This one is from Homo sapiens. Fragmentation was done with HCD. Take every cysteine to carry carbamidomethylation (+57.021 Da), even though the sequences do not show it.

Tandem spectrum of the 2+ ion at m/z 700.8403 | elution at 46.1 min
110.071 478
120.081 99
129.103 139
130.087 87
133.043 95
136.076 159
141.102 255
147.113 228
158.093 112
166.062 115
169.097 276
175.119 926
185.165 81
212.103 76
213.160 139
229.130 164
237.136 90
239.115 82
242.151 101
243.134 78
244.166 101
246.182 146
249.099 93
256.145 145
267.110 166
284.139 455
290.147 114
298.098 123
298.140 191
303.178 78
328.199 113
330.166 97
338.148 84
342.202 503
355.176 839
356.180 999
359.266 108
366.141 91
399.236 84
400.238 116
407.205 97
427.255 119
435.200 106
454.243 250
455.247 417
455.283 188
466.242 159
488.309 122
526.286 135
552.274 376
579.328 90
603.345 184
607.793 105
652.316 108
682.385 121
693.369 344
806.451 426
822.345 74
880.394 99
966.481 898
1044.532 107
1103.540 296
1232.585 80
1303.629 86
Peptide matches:
1. PAEHCINIYQR	99%
Modified residues: only the fixed ones
Calculated mass: 1399.6667 Da
From protein: Transketolase-like protein 1 (TKTL1, P51854)
Organism: Homo sapiens
Observed mass: 1399.666 Da
Peak annotations: 175.119: y1; 303.178: y2; 466.242: y3; 579.328: y4; 693.369: y5; 806.451: y6; 966.481: y7; 1103.540: y8; 552.274: y8^2; 1232.585: y9; 1303.629: y10; 652.316: y10^2; 169.097: b2; 298.140: b3; 435.200: b4; 158.093: y1-NH3; 607.793: y9-H2O^2; 141.102: a2; 407.205: a4; 239.115: internal-EH-CO; 249.099: internal-EH-H2O; 267.110: internal-EH; 298.098: internal-HC; 338.148: internal-AEH; 110.071: Imm-H; 133.043: Imm-C(cam); 136.076: Imm-Y